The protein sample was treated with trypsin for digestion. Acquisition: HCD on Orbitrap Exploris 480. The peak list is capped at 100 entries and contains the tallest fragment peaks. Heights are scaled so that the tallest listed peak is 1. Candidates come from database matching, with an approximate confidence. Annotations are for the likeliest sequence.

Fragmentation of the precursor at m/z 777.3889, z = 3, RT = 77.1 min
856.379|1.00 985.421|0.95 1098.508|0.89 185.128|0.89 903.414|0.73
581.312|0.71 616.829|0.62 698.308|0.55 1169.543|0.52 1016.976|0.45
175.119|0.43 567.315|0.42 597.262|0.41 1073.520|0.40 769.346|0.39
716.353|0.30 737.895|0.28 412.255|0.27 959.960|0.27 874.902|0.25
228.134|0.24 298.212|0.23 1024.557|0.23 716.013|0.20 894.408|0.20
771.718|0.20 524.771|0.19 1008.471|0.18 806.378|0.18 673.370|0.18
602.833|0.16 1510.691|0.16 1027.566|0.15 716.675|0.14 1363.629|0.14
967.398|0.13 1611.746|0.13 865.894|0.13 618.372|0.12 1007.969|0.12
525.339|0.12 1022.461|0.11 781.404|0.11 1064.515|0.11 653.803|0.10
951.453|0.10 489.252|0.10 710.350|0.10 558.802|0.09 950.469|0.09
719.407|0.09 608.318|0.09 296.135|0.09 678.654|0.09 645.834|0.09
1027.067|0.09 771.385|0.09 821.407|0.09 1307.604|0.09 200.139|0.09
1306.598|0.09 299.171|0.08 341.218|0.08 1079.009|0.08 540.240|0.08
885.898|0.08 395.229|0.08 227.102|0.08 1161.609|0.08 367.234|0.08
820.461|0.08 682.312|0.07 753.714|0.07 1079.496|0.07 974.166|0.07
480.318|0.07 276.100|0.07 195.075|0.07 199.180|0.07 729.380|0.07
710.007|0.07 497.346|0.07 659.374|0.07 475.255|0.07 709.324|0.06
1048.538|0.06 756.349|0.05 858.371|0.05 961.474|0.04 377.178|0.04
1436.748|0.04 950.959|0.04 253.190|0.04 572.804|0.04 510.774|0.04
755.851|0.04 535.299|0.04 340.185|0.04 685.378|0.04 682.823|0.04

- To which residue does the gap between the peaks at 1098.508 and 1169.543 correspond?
  Peak-to-peak difference 71.035; matches alanine (A), residue mass 71.037.

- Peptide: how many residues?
  22 residues long.

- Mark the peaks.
  175.119,y(1) +R
377.178,y(3) +SD
540.240,y(4) +Y
597.262,y(5) +G
698.308,y(6) +T
769.346,y(7) +A
856.379,y(8) +S
985.421,y(9) +E
1098.508,y(10) +L
1169.543,y(11) +A
1306.598,y(12) +H
653.803,y(12) 2+
1363.629,y(13) +G
682.312,y(13) 2+
1510.691,y(14) +F
755.851,y(14) 2+
1611.746,y(15) +T
806.378,y(15) 2+
874.902,y(16) 2+ +H
903.414,y(17) 2+ +G
959.960,y(18) 2+ +L
1016.976,y(19) 2+ +N
1073.520,y(20) 2+ +L
716.013,y(20) 3+
753.714,y(21) 3+ +L
185.128,b(2) +AL
298.212,b(3) +L
412.255,b(4) +N
525.339,b(5) +L
820.461,b(8) +GHT
1024.557,b(10) +FG
1161.609,b(11) +H
581.312,b(11) 2+
616.829,b(12) 2+ +A
673.370,b(13) 2+ +L
737.895,b(14) 2+ +E
781.404,b(15) 2+ +S
865.894,y(16)-H2O 2+
894.408,y(17)-H2O 2+
950.959,y(18)-H2O 2+
1007.969,y(19)-H2O 2+
1008.471,y(19)-NH3 2+
1064.515,y(20)-H2O 2+
395.229,b(4)-NH3
572.804,b(11)-NH3 2+
608.318,b(12)-NH3 2+
729.380,b(14)-NH3 2+
497.346,a(5)
771.385,p-H2O 3+
771.718,p-NH3 3+
200.139,internal-LN-CO
228.134,internal-LN
296.135,internal-GHT
341.218,internal-LLN
716.353,y(20) 3+ iso1
756.349,y(14) 2+ iso1
1307.604,y(12) iso1

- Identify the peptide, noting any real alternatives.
    ALLNLGHTFGHALESATGYSDR, probability 0.99